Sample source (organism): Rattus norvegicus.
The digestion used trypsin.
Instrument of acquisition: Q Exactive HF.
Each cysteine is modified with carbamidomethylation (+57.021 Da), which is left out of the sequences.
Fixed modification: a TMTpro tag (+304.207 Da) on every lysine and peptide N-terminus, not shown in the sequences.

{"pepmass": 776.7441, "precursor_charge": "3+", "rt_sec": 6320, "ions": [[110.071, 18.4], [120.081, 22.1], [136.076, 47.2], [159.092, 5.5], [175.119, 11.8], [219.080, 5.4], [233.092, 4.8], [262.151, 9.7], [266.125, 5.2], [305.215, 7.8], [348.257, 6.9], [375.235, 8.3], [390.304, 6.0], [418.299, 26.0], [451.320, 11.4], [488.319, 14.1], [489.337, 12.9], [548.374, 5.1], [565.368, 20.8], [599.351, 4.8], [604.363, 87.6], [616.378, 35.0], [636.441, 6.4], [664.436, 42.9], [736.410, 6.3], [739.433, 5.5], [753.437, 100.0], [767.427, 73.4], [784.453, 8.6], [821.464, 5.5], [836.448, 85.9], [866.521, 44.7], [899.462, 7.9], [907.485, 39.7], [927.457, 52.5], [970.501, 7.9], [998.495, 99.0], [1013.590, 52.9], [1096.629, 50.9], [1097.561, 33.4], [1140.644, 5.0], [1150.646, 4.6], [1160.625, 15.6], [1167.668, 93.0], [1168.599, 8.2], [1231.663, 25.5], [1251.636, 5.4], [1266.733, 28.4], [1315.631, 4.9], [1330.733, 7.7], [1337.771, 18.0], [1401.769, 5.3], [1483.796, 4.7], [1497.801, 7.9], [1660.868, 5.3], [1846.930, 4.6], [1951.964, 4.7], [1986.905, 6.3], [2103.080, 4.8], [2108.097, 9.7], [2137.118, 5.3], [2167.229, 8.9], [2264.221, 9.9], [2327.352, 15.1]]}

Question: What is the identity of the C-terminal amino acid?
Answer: Arginine (R)

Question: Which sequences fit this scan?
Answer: LADYCAVAM[Oxidation]FIHQLLSR - 0.99

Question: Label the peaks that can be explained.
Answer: Imm-H (110.071), Imm-F (120.081), Imm-Y (136.076), y1 (175.119), internal AM[Oxidation] (219.080), y2 (262.151), internal HQ (266.125), cleaved tag (305.215), y3 (375.235), a1 (390.304), b1 (418.299), y4 (488.319), b2 (489.337), y5-NH3 (599.351), b3 (604.363), y5 (616.378), y6-NH3 (736.410), a4 (739.433), y6 (753.437), b4 (767.427), y7 (866.521), a5 (899.462), b5 (927.457), a6 (970.501), b6 (998.495), y8 (1013.590), y9-CH4SO (1096.629), b7 (1097.561), y9 (1160.625), y10-CH4SO (1167.668), b8 (1168.599), y10 (1231.663), b9-CH4SO (1251.636), y11-CH4SO (1266.733), b9 (1315.631), y11 (1330.733), y12-CH4SO (1337.771), y12 (1401.769), y13-CH4SO (1497.801), y14-CH4SO (1660.868), y16-CH4SO (1846.930)

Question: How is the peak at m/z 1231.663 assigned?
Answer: The signal at m/z 1231.663 is annotated y10: the last 10 residues (AMFIHQLLSR), charge 1+.

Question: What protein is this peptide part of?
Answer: Ectonucleoside triphosphate diphosphohydrolase 2 (Entpd2, O35795), residues 395 to 411; the same sequence is also encoded elsewhere (other genes: 1).

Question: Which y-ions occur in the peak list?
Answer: y1, y2, y3, y4, y5, y6, y7, y8, y9, y10, y11 and y12.

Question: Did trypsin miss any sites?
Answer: Missed sites: 0.